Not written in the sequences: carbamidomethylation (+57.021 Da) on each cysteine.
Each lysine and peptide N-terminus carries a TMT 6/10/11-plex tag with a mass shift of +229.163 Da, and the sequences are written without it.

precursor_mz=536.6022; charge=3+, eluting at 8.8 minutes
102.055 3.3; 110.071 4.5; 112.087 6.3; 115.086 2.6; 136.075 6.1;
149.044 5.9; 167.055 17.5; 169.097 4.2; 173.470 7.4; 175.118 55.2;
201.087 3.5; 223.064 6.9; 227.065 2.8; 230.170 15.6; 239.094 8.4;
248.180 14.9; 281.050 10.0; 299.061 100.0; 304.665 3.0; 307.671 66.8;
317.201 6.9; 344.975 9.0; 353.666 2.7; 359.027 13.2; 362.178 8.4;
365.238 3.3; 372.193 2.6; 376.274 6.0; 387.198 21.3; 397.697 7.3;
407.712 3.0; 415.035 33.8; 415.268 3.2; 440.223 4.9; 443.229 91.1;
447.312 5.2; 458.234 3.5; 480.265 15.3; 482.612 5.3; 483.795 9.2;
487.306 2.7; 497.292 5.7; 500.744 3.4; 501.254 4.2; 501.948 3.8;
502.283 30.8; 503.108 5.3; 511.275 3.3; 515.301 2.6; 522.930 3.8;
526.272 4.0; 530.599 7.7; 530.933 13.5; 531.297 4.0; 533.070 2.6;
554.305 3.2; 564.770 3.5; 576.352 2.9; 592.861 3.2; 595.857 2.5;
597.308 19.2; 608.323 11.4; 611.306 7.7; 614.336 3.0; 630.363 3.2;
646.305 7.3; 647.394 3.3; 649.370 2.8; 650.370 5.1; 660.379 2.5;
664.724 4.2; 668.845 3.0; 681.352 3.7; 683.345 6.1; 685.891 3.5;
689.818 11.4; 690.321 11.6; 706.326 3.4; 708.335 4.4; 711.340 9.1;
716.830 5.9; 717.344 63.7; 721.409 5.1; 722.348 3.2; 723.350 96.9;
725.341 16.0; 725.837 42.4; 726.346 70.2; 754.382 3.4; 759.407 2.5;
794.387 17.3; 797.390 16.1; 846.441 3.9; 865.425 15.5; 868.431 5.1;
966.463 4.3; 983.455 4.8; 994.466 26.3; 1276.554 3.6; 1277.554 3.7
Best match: SYQDAAEARPDR
Confidence: very strong
Other contenders: none close
Formula: C64[13C]4H107N20[15N]O24; Precursor error: -3.4 ppm; Matched intensity: 57%; Bond coverage: 9 of 11; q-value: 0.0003; Source protein: Putative pyridoxal phosphate binding protein (CTHT_0064590, G0SG06); Organism: Chaetomium thermophilum; Observed mass: 1606.785 Da
Fragment ions: 102.06 is E immonium; 112.09 is R-NH3 immonium; 136.08 is Y immonium; 175.12 is y(1); 201.09 is AE internal; 230.17 is cleaved tag; 307.67 is y(5)(2+); 317.20 is b(1); 372.19 is y(6)(2+); 387.20 is y(3); 407.71 is y(7)(2+); 440.22 is ARPD internal; 443.23 is y(8)(2+); 480.27 is b(2); 500.74 is y(9)(2+); 526.27 is y(4)-NH3; 530.60 is parent-H2O(3+); 530.93 is parent-H2O(3+)+i; 564.77 is y(10)(2+); 597.31 is y(5)-NH3; 608.32 is b(3); 611.31 is b(9)(2+); 614.34 is y(5); 646.31 is y(11)(2+); 706.33 is b(4)-NH3; 708.34 is b(11)-H2O(2+); 717.34 is b(11)(2+); 723.35 is b(4); 726.35 is y(6)-NH3; 794.39 is b(5); 797.39 is y(7)-NH3; 865.43 is b(6); 868.43 is y(8)-NH3; 983.46 is y(9)-NH3; 994.47 is b(7)

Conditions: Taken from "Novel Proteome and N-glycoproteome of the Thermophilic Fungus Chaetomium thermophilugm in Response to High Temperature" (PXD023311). The specimen is from Thermochaetoides thermophila. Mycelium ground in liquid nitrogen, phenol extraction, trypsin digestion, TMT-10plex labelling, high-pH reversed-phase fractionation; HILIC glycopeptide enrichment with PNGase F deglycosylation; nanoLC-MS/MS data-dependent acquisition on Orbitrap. Experimental condition: strain: CGMCC 3.17990; material: mycelium; medium: CCM medium; time: 3 days growth; temperature: 30, 50 and 55 °C mixed in one TMT set; fraction: 4. Digest: trypsin. Instrument: Q Exactive Plus, HCD.